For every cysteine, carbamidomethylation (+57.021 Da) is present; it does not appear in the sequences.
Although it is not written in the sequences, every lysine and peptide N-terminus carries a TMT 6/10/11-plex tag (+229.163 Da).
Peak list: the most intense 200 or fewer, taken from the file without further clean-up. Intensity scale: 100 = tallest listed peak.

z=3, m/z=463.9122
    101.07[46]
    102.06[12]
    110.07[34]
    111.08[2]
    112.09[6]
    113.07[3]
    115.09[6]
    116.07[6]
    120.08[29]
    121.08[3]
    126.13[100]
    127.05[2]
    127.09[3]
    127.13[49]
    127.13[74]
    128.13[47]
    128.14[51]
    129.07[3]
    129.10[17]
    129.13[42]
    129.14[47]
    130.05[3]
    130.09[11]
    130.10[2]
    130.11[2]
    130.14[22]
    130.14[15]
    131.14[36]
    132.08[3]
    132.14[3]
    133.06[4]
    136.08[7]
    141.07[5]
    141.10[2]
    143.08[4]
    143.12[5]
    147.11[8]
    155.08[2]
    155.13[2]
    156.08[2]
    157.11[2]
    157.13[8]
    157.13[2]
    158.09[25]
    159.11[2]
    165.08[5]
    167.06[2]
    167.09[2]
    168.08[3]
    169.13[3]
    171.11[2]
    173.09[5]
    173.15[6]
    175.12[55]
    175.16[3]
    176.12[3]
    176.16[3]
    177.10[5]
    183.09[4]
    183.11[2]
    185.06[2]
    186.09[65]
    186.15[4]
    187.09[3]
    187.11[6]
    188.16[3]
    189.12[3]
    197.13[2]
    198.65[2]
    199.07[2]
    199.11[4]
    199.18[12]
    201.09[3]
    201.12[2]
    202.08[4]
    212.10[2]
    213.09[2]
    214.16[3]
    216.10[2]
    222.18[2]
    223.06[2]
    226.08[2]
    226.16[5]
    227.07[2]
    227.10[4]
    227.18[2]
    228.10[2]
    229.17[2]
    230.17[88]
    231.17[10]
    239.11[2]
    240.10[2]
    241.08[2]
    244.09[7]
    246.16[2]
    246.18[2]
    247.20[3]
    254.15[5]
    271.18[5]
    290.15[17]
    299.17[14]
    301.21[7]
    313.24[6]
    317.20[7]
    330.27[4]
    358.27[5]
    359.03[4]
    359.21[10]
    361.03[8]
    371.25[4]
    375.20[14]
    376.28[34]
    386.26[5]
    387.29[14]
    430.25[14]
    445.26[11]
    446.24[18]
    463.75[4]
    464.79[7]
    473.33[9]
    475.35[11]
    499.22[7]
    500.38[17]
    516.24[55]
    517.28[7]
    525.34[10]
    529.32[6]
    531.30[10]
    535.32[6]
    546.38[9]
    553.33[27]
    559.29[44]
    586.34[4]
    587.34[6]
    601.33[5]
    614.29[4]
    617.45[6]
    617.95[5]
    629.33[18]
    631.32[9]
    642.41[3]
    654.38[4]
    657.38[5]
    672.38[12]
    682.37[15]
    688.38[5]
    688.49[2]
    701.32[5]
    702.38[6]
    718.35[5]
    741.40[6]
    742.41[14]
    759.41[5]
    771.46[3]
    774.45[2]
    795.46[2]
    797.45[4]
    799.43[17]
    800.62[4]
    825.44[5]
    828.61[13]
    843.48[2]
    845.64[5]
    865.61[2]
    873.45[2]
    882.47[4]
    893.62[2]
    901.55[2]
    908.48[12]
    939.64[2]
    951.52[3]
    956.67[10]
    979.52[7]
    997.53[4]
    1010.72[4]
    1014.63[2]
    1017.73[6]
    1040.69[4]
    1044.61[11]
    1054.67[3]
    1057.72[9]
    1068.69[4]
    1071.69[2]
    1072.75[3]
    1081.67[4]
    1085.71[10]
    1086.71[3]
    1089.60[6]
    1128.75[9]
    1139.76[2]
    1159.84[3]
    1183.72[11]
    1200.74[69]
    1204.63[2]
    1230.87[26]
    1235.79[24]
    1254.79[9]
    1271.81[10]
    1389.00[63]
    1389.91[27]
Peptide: EAELSNAAAER
P(correct): 0.99
Lower-ranked matches: -
Formula: C54[13C]4H97N16[15N]O22
Monoisotopic mass: 1388.7099 Da
Error: +3.5 ppm
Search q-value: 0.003
Source protein: DNA-binding protein HU family (hupB3, Q0K1U9)
Location: 13-23
Protein's organism: Cupriavidus necator
Neutral mass: 1388.715 Da
Cleavage: one end was not made by the enzyme
Residues the ladder does not order: A9-E10
Interpreted peaks:
* 102.06 = immonium E
* 112.09 = immonium R-NH3
* 126.13 = tag reporter
* 127.13 = tag reporter
* 127.13 = tag reporter
* 128.13 = tag reporter
* 128.14 = tag reporter
* 129.13 = tag reporter
* 129.14 = tag reporter
* 130.14 = tag reporter
* 130.14 = tag reporter
* 131.14 = tag reporter
* 132.14 = tag reporter isotope
* 157.11 = y1-H2O+
* 158.09 = y1-NH3+
* 175.12 = y1+
* 176.12 = y1+ isotope
* 230.17 = intact tag
* 231.17 = intact tag isotope
* 359.21 = b1+
* 375.20 = y3+
* 430.25 = b2+
* 446.24 = y4+
* 517.28 = y5+
* 531.30 = a3+
* 559.29 = b3+
* 614.29 = y6-NH3+
* 631.32 = y6+
* 672.38 = b4+
* 701.32 = y7-NH3+
* 718.35 = y7+
* 741.40 = b5-H2O+
* 759.41 = b5+
* 873.45 = b6+
* 997.53 = b8-H2O+

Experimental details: The sample was prepared from Cupriavidus necator H16. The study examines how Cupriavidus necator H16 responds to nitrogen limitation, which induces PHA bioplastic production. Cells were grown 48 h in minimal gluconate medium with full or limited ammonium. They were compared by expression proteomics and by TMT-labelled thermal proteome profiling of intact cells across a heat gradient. Sample conditions: strain: H16; material: cells. Proteins were digested with trypsin. Instrument for these spectra: Q Exactive. Where isotope peaks gave a fragment's charge, it was converted to its singly charged m/z.